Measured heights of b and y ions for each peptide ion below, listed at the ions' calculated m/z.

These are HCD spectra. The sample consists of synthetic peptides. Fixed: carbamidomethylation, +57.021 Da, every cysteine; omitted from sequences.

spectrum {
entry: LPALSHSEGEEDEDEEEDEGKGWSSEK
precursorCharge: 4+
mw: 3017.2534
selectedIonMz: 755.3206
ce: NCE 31
Peak m/z, rel_int, Ion
147.113, 493, y1
211.144, 695, b2
276.155, 258, y2
282.181, 476, b3
310.182, 108, b6(2+)
353.698, 63, b7(2+)
363.187, 367, y3
395.265, 85, b4
411.211, 85, y7(2+)
418.219, 107, b8(2+)
439.722, 324, y8(2+)
446.730, 65, b9(2+)
450.219, 712, y4
504.243, 436, y9(2+)
511.251, 143, b10(2+)
561.757, 290, y10(2+)
575.772, 96, b11(2+)
619.356, 72, b6
626.278, 342, y11(2+)
633.286, 228, b12(2+)
636.299, 238, y5
690.799, 551, y12(2+)
693.320, 999, y6
697.807, 93, b13(2+)
812.834, 773, y14(2+)
821.415, 194, y7
835.431, 95, b8
846.328, 130, y22(3+)
875.339, 234, y23(3+)
877.355, 395, y15(2+)
878.437, 529, y8
913.034, 265, y24(3+)
934.869, 505, y16(2+)
936.713, 770, y25(3+)
969.064, 832, y26(3+)
999.390, 294, y17(2+)
1007.479, 280, y9
1021.495, 137, b10
1063.911, 68, y18(2+)
1092.422, 432, y19(2+)
1122.506, 318, y10
1156.943, 118, y20(2+)
1200.459, 233, y21(2+)
1251.549, 205, y11
1268.989, 66, y22(2+)
1312.505, 56, y23(2+)
1380.591, 151, y12
1509.634, 58, y13
}

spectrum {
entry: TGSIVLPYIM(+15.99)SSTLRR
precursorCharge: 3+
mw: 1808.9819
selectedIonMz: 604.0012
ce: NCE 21
Peak m/z, rel_int, Ion
159.076, 91, b2
246.108, 106, b3
359.193, 97, b4
458.261, 91, b5
490.271, 4, y8(2+)
571.345, 55, b6
571.803, 8, y9(2+)
620.329, 638, y10(2+)
676.871, 620, y11(2+)
726.406, 999, y12(2+)
782.948, 212, y13(2+)
826.464, 309, y14(2+)
854.974, 89, y15(2+)
}

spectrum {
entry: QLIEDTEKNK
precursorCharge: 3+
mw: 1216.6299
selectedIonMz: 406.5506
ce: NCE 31
Peak m/z, rel_int, Ion
147.113, 254, y1
242.150, 57, b2
261.156, 675, y2
310.174, 681, y5(2+)
367.688, 393, y6(2+)
389.251, 646, y3
432.209, 803, y7(2+)
488.751, 666, y8(2+)
518.293, 532, y4
536.269, 123, b9(2+)
619.341, 589, y5
734.368, 953, y6
863.411, 999, y7
}

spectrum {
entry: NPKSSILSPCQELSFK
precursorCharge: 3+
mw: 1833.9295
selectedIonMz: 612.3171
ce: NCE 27
Peak m/z, rel_int, Ion
147.113, 92, y1
212.103, 21, b2
214.119, 7, b4(2+)
294.181, 35, y2
314.177, 12, b6(2+)
370.719, 34, b7(2+)
381.213, 51, y3
414.235, 68, b8(2+)
427.230, 10, b4
456.218, 31, y7(2+)
494.297, 38, y4
504.745, 999, y8(2+)
514.262, 22, b5
548.261, 180, y9(2+)
623.340, 41, y5
627.346, 208, b6
661.345, 10, y11(2+)
671.327, 8, b12(2+)
704.861, 22, y12(2+)
740.430, 159, b7
751.398, 95, y6
812.424, 9, y14(2+)
827.462, 160, b8
844.919, 34, b15(2+)
911.429, 122, y7
1008.482, 450, y8
1095.514, 91, y9
1208.598, 6, y10
}

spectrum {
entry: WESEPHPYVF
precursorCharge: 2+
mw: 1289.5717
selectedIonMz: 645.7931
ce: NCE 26
Peak m/z, rel_int, Ion
166.086, 624, y1
265.155, 90, y2
316.129, 418, b2
403.161, 45, b3
513.719, 65, b8(2+)
525.271, 322, y4
532.204, 53, b4
563.254, 197, b9(2+)
662.330, 50, y5
759.382, 461, y6
766.315, 86, b6
888.425, 46, y7
975.457, 999, y8
1026.432, 80, b8
1104.500, 408, y9
1125.500, 166, b9
}

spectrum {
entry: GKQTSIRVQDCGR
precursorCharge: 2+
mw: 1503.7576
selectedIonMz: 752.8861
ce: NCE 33
Peak m/z, rel_int, Ion
175.119, 93, y1
186.124, 86, b2
232.140, 27, y2
314.182, 41, b3
392.171, 999, y3
507.198, 56, y4
545.775, 26, y9(2+)
660.328, 52, y11(2+)
734.325, 98, y6
771.447, 30, b7
998.574, 51, b9
1113.601, 731, b10
1330.653, 51, b12
}

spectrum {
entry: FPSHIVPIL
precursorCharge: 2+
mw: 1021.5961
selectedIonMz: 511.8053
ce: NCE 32
Peak m/z, rel_int, Ion
132.102, 375, y1
245.128, 43, b2
245.186, 84, y2
291.655, 37, b5(2+)
341.190, 184, b6(2+)
342.239, 227, y3
389.716, 228, b7(2+)
441.307, 14, y4
469.219, 228, b4
582.303, 331, b5
681.372, 999, b6
778.425, 115, b7
891.509, 155, b8
}

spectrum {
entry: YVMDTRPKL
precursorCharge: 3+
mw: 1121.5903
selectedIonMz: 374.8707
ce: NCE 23
Peak m/z, rel_int, Ion
132.102, 171, y1
260.197, 19, y2
263.139, 186, b2
307.703, 530, y5(2+)
357.250, 36, y3
365.216, 67, y6(2+)
430.737, 999, y7(2+)
480.271, 452, y8(2+)
509.206, 38, b4
513.351, 23, y4
614.398, 173, y5
729.425, 402, y6
860.466, 92, y7
}

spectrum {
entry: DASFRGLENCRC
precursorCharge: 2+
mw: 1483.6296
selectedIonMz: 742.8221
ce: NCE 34
Peak m/z, rel_int, Ion
179.048, 247, y1
187.071, 150, b2
274.103, 115, b3
335.150, 38, y2
421.172, 6, b4
495.180, 43, y3
495.736, 7, b9(2+)
532.740, 28, y8(2+)
575.751, 8, b10(2+)
577.273, 100, b5
606.274, 54, y9(2+)
609.223, 198, y4
634.294, 19, b6
649.790, 49, y10(2+)
653.802, 156, b11(2+)
685.309, 999, y11(2+)
738.266, 109, y5
747.378, 54, b7
851.350, 44, y6
876.421, 117, b8
908.371, 272, y7
990.464, 58, b9
1150.495, 18, b10
}

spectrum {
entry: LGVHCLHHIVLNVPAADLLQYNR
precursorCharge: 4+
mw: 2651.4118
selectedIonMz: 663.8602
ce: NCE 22
Peak m/z, rel_int, Ion
171.113, 64, b2
175.119, 87, y1
289.162, 98, y2
347.188, 58, y5(2+)
403.730, 45, y6(2+)
452.225, 348, y3
496.762, 44, y8(2+)
498.278, 48, b13(3+)
534.282, 40, b9(2+)
554.308, 90, b15(3+)
577.987, 41, b16(3+)
580.284, 748, y4
580.807, 286, y10(2+)
616.330, 344, b17(3+)
654.024, 137, b18(3+)
687.362, 44, y12(2+)
691.719, 64, b19(3+)
693.368, 512, y5
697.380, 402, b12(2+)
746.914, 999, b13(2+)
749.400, 52, y19(3+)
806.452, 63, y6
817.414, 83, b7
830.959, 165, b15(2+)
866.477, 127, b16(2+)
921.479, 116, y7
923.991, 742, b17(2+)
980.533, 271, b18(2+)
992.516, 57, y8
1492.821, 39, b13
}

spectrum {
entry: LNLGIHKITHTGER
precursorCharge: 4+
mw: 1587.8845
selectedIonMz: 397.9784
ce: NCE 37
Peak m/z, rel_int, Ion
175.119, 587, y1
181.095, 39, y3(2+)
228.134, 458, b2
231.619, 24, y4(2+)
300.148, 145, y5(2+)
304.162, 47, y2
341.218, 23, b3
350.672, 90, y6(2+)
360.197, 157, y9(3+)
361.183, 474, y3
398.240, 128, b4
407.214, 36, y7(2+)
416.898, 36, y11(3+)
454.593, 28, y12(3+)
462.231, 999, y4
471.262, 148, y8(2+)
539.791, 266, y9(2+)
599.290, 354, y5
624.844, 49, y11(2+)
700.337, 800, y6
813.421, 882, y7
941.516, 467, y8
1078.575, 29, y9
}

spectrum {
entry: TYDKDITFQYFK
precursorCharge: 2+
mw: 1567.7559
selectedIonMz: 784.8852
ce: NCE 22
Peak m/z, rel_int, Ion
147.113, 197, y1
265.118, 194, b2
294.181, 302, y2
380.145, 275, b3
457.245, 244, y3
508.240, 139, b4
556.767, 79, b9(2+)
585.303, 165, y4
595.316, 379, y9(2+)
623.267, 328, b5
638.298, 84, b10(2+)
652.830, 999, y10(2+)
711.832, 34, b11(2+)
732.372, 217, y5
734.361, 235, y11(2+)
736.351, 365, b6
833.419, 507, y6
837.399, 146, b7
946.503, 299, y7
984.467, 96, b8
1061.530, 684, y8
1112.526, 182, b9
1189.625, 165, y9
1275.589, 203, b10
1304.652, 318, y10
1422.658, 115, b11
}